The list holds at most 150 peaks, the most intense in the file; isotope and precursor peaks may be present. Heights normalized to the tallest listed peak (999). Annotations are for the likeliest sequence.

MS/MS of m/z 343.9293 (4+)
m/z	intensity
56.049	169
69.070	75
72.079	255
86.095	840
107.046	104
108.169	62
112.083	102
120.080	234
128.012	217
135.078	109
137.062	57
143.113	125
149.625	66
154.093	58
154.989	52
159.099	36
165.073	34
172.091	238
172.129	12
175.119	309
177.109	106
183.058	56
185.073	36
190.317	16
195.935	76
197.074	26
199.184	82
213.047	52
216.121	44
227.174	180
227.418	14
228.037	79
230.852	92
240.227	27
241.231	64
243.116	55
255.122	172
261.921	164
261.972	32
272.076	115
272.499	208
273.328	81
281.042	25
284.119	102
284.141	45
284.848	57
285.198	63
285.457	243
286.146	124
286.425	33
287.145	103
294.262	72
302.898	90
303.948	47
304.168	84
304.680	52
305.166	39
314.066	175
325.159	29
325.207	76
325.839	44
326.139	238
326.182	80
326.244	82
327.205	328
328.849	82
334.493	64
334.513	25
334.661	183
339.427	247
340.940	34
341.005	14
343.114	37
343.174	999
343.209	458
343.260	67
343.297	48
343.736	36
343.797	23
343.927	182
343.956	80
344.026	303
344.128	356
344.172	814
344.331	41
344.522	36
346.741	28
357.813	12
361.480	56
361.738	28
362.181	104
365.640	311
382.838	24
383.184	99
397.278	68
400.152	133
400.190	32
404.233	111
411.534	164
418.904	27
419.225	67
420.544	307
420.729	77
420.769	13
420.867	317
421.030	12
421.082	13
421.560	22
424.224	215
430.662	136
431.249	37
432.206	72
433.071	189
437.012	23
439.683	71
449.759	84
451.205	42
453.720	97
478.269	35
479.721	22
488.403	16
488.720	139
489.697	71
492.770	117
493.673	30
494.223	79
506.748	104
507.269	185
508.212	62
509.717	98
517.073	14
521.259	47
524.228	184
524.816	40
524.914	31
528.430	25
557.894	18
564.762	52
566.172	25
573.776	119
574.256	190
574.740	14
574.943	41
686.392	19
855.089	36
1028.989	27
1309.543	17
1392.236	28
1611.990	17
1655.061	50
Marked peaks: none
Suggested sequence: no peptide assigned
Precursor neutral mass: 1371.688 Da

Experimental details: The sample material stems from Morus alba. The enzyme used for digestion was trypsin. The fragmentation method was CID, and the measurements were made on 6550 iFunnel Q-TOF LC/MS.